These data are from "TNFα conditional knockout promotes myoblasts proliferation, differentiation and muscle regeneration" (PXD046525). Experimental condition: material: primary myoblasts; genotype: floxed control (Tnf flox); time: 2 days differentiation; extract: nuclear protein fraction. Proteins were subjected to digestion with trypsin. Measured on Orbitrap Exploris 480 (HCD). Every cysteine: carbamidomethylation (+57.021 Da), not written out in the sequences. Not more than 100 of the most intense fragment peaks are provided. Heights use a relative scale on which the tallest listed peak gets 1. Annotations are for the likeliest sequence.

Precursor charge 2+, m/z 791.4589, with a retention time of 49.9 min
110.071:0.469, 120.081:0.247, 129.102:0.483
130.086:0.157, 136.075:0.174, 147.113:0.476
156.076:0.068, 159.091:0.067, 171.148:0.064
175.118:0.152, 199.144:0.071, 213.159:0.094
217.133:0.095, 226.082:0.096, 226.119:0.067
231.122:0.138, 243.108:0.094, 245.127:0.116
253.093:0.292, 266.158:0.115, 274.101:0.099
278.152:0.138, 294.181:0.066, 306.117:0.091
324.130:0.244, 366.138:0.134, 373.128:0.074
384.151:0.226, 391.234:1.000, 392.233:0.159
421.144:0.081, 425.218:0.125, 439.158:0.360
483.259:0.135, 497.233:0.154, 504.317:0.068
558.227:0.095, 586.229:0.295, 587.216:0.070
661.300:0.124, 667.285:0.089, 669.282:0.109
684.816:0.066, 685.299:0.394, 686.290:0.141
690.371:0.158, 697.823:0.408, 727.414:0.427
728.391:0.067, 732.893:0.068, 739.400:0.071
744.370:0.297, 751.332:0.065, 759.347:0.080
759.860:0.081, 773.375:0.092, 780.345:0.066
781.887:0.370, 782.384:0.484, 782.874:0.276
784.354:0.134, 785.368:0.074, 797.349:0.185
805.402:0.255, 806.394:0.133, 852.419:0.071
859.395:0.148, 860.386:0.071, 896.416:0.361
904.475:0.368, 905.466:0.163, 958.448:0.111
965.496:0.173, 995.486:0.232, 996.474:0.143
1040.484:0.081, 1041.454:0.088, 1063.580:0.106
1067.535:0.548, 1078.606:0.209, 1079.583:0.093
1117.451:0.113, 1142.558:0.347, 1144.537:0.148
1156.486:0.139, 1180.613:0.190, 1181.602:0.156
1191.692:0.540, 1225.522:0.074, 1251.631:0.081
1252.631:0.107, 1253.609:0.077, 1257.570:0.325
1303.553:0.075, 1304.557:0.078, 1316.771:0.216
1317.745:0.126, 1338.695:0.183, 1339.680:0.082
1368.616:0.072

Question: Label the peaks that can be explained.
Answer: 147.113: y1 | 294.181: y2 | 391.234: y3 | 504.317: y4 | 1316.771: y12 | 727.414: y13²⁺ | 266.158: b2 | 483.259: b9²⁺ | 1078.606: b10 | 1191.692: b11 | 129.102: y1-H2O | 130.086: y1-NH3 | 110.071: immonium H | 120.081: immonium F

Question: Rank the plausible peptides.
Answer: KHGVNTISQIIPFK
Certainty: 99%

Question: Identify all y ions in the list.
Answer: y1, y2, y3, y4, y12 and y13.

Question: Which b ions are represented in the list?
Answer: b2, b9, b10 and b11.